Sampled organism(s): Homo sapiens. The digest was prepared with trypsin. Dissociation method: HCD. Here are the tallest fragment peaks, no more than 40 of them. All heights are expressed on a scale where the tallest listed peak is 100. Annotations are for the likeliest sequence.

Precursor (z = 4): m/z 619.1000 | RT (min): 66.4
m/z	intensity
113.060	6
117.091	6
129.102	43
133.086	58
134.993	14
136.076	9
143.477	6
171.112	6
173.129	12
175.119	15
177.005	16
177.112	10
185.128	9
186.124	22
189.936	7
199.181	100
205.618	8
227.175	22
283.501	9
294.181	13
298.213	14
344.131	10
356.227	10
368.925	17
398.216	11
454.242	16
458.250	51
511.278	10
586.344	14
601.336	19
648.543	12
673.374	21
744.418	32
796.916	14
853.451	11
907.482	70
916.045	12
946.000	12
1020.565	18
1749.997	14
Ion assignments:
y1 +R 175.119
y3 +PW 458.250
y4 +K 586.344
y5 +S 673.374
y6 +A 744.418
y7 +Y 907.482
y7(2+) 454.242
y8 +I 1020.565
y16(2+) 946.000
b2 +LL 227.175
b3 +A 298.213
a2 199.181
int(AV) 171.112
int(LA) 185.128
int(GK) 186.124
int(AVGK) 356.227
imm(Y) 136.076
ID: LLAVGKWLSINGEAIYASKPWR via the M+1 peak
Match confidence: 65%
Also possible: LLAVGKWLSIN(+0.98)GEAIYASKPWR, 25%
Either deamidation, or the instrument picked a heavier isotope.